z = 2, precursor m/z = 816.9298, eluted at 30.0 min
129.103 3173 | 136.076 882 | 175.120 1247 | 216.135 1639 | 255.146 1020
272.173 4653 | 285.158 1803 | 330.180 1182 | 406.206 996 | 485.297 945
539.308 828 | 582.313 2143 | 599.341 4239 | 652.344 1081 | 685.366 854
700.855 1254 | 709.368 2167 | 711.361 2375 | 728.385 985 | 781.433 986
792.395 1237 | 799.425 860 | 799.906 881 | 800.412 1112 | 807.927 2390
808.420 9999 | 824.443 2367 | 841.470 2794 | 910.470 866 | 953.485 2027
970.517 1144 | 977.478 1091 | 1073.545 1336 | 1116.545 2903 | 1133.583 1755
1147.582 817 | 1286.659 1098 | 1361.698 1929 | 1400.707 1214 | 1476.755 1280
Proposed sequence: SKNGLYEIENGRPR
Estimated confidence: 99%
Mods: none | Formula: C69H113N23O23 | Calculated monoisotopic mass: 1631.8380 Da | Protein: ADP-ribose pyrophosphatase, mitochondrial (NUDT9, Q9BW91) | Residues: 135-148 | Organism: Homo sapiens | Precursor neutral mass: 1631.845 Da
Interpreted peaks:
136.076  immonium Y
175.120  y1
216.135  b2
255.146  y2-NH3
272.173  y2
285.158  internal NGL
330.180  b3
485.297  y4
582.313  y5-NH3
599.341  y5
652.344  y11^2
700.855  y12-NH3^2
709.368  y12^2
711.361  y6-NH3
728.385  y6
792.395  b7
807.927  prec-H2O^2
808.420  prec-NH3^2
824.443  y7-NH3
841.470  y7
953.485  y8-NH3
970.517  y8
1116.545  y9-NH3
1133.583  y9
1286.659  y11-NH3
1361.698  b12
1400.707  y12-NH3

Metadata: The sample originates from Homo sapiens. Proteolytic enzyme: trypsin. Fragmentation | HCD.